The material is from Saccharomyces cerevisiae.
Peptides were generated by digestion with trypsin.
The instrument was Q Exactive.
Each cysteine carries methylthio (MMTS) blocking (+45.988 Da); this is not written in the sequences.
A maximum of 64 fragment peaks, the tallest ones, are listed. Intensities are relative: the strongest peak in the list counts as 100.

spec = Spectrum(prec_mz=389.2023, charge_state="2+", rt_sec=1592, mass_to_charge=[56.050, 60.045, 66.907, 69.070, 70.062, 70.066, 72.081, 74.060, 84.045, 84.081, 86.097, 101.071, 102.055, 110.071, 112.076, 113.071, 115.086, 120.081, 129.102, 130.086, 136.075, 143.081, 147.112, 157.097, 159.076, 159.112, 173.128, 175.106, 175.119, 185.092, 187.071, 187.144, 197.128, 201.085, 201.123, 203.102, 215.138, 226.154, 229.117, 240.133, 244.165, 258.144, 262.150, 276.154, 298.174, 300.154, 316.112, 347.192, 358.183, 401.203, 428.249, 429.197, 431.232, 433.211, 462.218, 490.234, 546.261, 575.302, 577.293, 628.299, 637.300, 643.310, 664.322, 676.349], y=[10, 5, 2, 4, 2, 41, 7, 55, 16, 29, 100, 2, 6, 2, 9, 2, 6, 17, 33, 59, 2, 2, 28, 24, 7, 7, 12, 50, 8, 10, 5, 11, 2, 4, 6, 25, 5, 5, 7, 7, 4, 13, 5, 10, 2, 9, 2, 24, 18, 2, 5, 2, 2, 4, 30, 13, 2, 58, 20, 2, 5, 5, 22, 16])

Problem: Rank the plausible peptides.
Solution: TTLDAEK (confidence 99%)

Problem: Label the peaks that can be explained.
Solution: 147.112 (y1 +K), 276.154 (y2 +E), 347.192 (y3 +A), 462.218 (y4 +D), 575.302 (y5 +L), 676.349 (y6 +T), 203.102 (b2 +TT), 129.102 (y1-H2O), 130.086 (y1-NH3), 258.144 (y2-H2O), 185.092 (b2-H2O), 298.174 (b3-H2O), 74.060 (a1), 175.106 (a2), 159.076 (int(DA-CO)), 187.071 (int(DA)), 187.144 (int(TL-CO)), 197.128 (int(TL-H2O)), 201.085 (int(AE)), 201.123 (int(LD-CO)), 215.138 (int(TL)), 229.117 (int(LD)), 300.154 (int(LDA)), 316.112 (int(DAE)), 401.203 (int(TLDA)), 429.197 (int(LDAE)), 84.045 (immonium E-H2O), 84.081 (immonium K-NH3), 86.097 (immonium L/I), 102.055 (immonium E)

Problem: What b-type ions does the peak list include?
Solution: b2.

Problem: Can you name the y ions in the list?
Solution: y1, y2, y3, y4, y5 and y6.

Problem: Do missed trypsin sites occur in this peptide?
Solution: There are none.

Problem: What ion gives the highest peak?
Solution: The ion immonium L/I accounts for m/z 86.097: the immonium ion of leucine or isoleucine.